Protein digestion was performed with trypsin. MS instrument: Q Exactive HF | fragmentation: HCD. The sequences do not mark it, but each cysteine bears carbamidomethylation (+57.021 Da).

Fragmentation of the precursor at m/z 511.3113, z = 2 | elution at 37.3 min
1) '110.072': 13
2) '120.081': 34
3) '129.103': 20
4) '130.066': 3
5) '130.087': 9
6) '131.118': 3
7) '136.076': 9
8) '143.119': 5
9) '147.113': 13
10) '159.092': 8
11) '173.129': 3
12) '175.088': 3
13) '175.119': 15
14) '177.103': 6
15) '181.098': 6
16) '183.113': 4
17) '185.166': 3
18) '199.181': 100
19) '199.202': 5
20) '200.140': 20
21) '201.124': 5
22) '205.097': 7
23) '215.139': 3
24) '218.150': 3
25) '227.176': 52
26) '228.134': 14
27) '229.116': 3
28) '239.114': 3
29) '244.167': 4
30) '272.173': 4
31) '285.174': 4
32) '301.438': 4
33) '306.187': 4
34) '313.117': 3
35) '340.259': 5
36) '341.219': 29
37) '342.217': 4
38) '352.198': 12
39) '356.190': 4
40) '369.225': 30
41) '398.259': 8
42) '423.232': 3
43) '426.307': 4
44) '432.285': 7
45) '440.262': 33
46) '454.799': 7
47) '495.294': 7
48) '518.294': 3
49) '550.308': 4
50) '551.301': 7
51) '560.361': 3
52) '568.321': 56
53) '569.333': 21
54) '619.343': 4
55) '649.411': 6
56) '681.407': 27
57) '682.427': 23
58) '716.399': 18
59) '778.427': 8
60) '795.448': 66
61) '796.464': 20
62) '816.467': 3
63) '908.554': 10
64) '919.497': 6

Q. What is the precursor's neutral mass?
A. The calculation (m/z − 1.00728) × 2 returns 1020.608 Da.

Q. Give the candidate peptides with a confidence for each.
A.
1) LLNIQAPPR 99%

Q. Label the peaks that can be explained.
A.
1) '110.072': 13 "unassigned"
2) '120.081': 34 "unassigned"
3) '129.103': 20 "unassigned"
4) '130.066': 3 "unassigned"
5) '130.087': 9 "unassigned"
6) '131.118': 3 "unassigned"
7) '136.076': 9 "unassigned"
8) '143.119': 5 "unassigned"
9) '147.113': 13 "unassigned"
10) '159.092': 8 "unassigned"
11) '173.129': 3 "unassigned"
12) '175.088': 3 "unassigned"
13) '175.119': 15 "y1+"
14) '177.103': 6 "unassigned"
15) '181.098': 6 "unassigned"
16) '183.113': 4 "unassigned"
17) '185.166': 3 "unassigned"
18) '199.181': 100 "a2+"
19) '199.202': 5 "unassigned"
20) '200.140': 20 "internal LN-CO"
21) '201.124': 5 "unassigned"
22) '205.097': 7 "unassigned"
23) '215.139': 3 "unassigned"
24) '218.150': 3 "unassigned"
25) '227.176': 52 "b2+"
26) '228.134': 14 "internal LN"
27) '229.116': 3 "unassigned"
28) '239.114': 3 "unassigned"
29) '244.167': 4 "unassigned"
30) '272.173': 4 "y2+"
31) '285.174': 4 "unassigned"
32) '301.438': 4 "unassigned"
33) '306.187': 4 "unassigned"
34) '313.117': 3 "unassigned"
35) '340.259': 5 "unassigned"
36) '341.219': 29 "b3+"
37) '342.217': 4 "unassigned"
38) '352.198': 12 "y3-NH3+"
39) '356.190': 4 "unassigned"
40) '369.225': 30 "y3+"
41) '398.259': 8 "unassigned"
42) '423.232': 3 "y4-NH3+"
43) '426.307': 4 "unassigned"
44) '432.285': 7 "unassigned"
45) '440.262': 33 "y4+"
46) '454.799': 7 "unassigned"
47) '495.294': 7 "unassigned"
48) '518.294': 3 "unassigned"
49) '550.308': 4 "unassigned"
50) '551.301': 7 "unassigned"
51) '560.361': 3 "unassigned"
52) '568.321': 56 "y5+"
53) '569.333': 21 "unassigned"
54) '619.343': 4 "unassigned"
55) '649.411': 6 "unassigned"
56) '681.407': 27 "y6+"
57) '682.427': 23 "unassigned"
58) '716.399': 18 "unassigned"
59) '778.427': 8 "y7-NH3+"
60) '795.448': 66 "y7+"
61) '796.464': 20 "unassigned"
62) '816.467': 3 "unassigned"
63) '908.554': 10 "unassigned"
64) '919.497': 6 "unassigned"

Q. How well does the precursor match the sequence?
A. Calculation gives m/z 511.3113, hence an error of 0.0 ppm.

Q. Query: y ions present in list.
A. y1, y2, y3, y4, y5, y6 and y7.